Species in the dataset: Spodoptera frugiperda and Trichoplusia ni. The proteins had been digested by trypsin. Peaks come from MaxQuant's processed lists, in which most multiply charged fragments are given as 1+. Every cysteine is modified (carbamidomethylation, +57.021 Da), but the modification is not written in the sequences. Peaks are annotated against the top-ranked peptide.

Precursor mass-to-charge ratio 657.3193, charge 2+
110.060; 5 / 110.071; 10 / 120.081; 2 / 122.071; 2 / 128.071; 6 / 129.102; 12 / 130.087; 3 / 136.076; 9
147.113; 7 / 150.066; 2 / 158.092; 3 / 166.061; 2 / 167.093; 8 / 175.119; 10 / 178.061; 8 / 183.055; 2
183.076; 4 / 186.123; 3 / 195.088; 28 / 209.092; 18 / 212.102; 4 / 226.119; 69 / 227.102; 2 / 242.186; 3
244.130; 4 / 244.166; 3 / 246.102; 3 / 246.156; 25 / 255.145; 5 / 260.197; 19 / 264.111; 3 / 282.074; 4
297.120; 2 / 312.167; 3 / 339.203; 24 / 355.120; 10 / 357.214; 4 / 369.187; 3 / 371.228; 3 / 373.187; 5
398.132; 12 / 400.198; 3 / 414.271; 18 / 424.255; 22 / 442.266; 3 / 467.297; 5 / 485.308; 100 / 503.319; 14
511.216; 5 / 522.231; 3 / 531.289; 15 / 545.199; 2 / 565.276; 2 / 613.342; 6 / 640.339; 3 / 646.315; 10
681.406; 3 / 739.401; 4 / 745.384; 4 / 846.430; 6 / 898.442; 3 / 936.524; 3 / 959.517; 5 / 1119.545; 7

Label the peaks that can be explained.
b2 at 195.088, y2 at 246.156, y5 at 531.289, y1 at 175.119, b3 at 355.120, y6 at 646.315, H immonium at 110.071, a2 at 167.093, y10 at 1119.545, y8 at 846.430, y9 at 959.517, y7 at 745.384, y1-NH3 at 158.092

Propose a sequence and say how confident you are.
{"GHCLTVN(deam)GLDAR": "very strong"}

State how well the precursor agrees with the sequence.
That is an error of +3.5 ppm, since the calculated m/z is 657.3170.

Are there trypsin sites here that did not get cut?
It has none.

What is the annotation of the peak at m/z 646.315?
What appears at m/z 646.315 is y6, namely the last 6 residues (NGLDAR), charge 1+.